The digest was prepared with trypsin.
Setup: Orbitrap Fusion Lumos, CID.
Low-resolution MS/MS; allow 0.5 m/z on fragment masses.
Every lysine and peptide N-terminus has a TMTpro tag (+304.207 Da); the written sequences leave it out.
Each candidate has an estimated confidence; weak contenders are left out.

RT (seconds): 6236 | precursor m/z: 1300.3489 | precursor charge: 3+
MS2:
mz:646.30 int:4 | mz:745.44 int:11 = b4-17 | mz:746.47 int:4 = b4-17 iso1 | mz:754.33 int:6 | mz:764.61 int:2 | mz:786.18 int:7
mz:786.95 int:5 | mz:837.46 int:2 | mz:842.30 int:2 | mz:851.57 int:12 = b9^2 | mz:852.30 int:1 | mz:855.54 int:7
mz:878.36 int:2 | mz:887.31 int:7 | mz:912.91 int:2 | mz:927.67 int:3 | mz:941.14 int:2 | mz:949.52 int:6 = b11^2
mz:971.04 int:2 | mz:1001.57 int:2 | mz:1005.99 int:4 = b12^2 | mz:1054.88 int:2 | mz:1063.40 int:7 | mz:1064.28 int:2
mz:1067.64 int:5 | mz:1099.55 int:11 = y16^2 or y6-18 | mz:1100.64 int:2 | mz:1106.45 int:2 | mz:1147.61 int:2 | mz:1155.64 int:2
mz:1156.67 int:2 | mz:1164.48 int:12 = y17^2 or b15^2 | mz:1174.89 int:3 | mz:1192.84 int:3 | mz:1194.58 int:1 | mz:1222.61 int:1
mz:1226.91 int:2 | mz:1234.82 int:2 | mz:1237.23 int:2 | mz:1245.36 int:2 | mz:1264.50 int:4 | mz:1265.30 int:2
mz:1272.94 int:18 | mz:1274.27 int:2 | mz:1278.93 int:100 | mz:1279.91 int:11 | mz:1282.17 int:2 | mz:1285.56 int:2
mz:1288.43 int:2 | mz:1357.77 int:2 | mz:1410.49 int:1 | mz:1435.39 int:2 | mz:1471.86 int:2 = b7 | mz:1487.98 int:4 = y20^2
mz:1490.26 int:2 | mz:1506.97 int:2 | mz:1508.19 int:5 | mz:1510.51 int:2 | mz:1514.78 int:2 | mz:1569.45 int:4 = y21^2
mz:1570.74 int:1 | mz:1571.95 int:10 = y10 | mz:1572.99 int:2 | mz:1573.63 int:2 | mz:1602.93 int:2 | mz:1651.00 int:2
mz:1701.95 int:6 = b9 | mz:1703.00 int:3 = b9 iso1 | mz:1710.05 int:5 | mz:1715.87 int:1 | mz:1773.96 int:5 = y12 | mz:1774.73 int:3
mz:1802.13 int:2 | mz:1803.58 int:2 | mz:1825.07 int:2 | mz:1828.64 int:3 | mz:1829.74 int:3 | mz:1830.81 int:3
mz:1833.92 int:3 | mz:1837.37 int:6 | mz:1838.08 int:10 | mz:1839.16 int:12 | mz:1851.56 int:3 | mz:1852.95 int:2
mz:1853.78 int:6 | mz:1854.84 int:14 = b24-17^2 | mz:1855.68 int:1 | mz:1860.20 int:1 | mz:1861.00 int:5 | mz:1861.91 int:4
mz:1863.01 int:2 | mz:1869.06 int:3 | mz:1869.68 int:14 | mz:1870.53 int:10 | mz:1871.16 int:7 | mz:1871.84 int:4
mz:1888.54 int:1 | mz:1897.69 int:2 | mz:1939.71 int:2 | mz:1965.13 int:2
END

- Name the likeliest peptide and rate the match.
  TELNYKNTEPVLDSDGSYFM(+15.99)YSKLR
Confidence in the match: very strong

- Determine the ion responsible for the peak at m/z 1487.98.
  m/z 1487.98 = y20^2; the last 20 residues (KNTEPVLDSDGSYFMYSKLR), charge 2+.

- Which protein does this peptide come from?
  Immunoglobulin heavy constant gamma 2A (Ighg2a, P01865), residues 269 to 293; it is shared, with other genes numbering 3.

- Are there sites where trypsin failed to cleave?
  The enzyme failed to cut after K6 and K23, giving a count of 2.